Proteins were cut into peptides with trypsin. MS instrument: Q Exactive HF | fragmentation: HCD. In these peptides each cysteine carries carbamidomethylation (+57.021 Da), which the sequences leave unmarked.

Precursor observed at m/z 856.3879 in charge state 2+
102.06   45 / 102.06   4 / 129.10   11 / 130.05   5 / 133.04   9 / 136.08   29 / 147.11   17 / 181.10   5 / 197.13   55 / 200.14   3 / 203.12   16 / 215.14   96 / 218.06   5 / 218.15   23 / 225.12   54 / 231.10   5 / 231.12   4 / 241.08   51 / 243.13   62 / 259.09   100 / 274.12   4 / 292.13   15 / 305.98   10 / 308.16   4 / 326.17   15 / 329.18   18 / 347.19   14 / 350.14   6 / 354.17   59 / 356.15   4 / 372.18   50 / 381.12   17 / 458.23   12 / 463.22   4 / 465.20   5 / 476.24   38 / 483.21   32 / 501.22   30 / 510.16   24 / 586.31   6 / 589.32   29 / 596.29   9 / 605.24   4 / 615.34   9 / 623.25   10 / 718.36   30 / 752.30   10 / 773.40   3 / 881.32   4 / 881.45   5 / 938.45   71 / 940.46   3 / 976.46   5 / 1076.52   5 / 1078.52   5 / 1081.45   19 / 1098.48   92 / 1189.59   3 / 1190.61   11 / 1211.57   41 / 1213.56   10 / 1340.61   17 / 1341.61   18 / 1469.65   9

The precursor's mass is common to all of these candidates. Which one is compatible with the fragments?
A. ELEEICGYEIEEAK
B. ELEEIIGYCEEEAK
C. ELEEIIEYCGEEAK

Option A, ELEEICGYEIEEAK. Totals of matched b and y ions: 14 for A, 11 for B and 11 for C.

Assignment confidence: 99%
Annotation: a1 (102.06) | y1-18 (129.10) | immonium C(cam) (133.04) | immonium Y (136.08) | y1 (147.11) | y2-18 (200.14) | a2 (215.14) | int. CG (218.06) | y2 (218.15) | b2-18 (225.12) | int. EE-28 (231.10) | int. EE-18 (241.08) | b2 (243.13) | int. EE (259.09) | int. IC (274.12) | y3-18 (329.18) | y3 (347.19) | int. GYE (350.14) | b3-18 (354.17) | b3 (372.18) | int. CGY (381.12) | y4-18 (458.23) | int. GYEI (463.22) | y4 (476.24) | b4-18 (483.21) | b4 (501.22) | int. CGYE (510.16) | y5 (589.32) | b5-18 (596.29) | y6 (718.36) | y8 (938.45) | y9-17 (1081.45) | y9 (1098.48) | y10 (1211.57) | y11 (1340.61) | y11 isotope (1341.61) | y12 (1469.65)